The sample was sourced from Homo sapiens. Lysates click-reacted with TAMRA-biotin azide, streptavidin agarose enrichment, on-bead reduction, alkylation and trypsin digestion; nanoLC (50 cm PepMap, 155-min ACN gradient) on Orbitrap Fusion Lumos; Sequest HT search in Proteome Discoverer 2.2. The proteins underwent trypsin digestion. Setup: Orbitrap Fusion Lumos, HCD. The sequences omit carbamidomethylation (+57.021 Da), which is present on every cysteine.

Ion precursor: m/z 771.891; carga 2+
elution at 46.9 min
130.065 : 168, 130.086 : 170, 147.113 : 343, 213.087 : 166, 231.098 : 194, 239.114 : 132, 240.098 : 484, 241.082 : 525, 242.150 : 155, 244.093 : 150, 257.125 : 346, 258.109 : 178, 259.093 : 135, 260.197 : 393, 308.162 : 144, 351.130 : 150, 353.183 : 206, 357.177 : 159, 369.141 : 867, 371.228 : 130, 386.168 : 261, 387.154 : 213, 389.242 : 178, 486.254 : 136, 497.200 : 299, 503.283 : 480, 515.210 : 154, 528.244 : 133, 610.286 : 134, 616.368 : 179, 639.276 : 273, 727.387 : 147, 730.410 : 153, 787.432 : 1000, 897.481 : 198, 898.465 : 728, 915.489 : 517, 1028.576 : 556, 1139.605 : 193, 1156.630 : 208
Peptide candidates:
#1 EEQQLQGNINELK (99%)
PTMs: none | Calculated monoisotopic mass: 1541.7686 Da | Share of listed intensity explained: 87% | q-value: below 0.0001 | Source protein: Early endosome antigen 1 (EEA1, Q15075) | Organism: Homo sapiens | Neutral mass: 1541.767 Da | Stretches of unproven order: none
Fragment annotation: 130.086 y1-NH3, 147.113 y1, 231.098 a2, 240.098 internal EQ-H2O, 241.082 b2-H2O, 242.150 internal QL, 244.093 internal NE, 257.125 internal QQ, 258.109 internal EQ, 259.093 b2, 260.197 y2, 357.177 internal INE, 369.141 b3-H2O, 371.228 y3-H2O, 386.168 internal EQQ, 387.154 b3, 389.242 y3, 486.254 y4-NH3, 497.200 b4-H2O, 503.283 y4, 515.210 b4, 610.286 b5-H2O, 616.368 y5, 730.410 y6, 787.432 y7, 897.481 y8-H2O, 898.465 y8-NH3, 915.489 y8, 1028.576 y9, 1139.605 y10-NH3, 1156.630 y10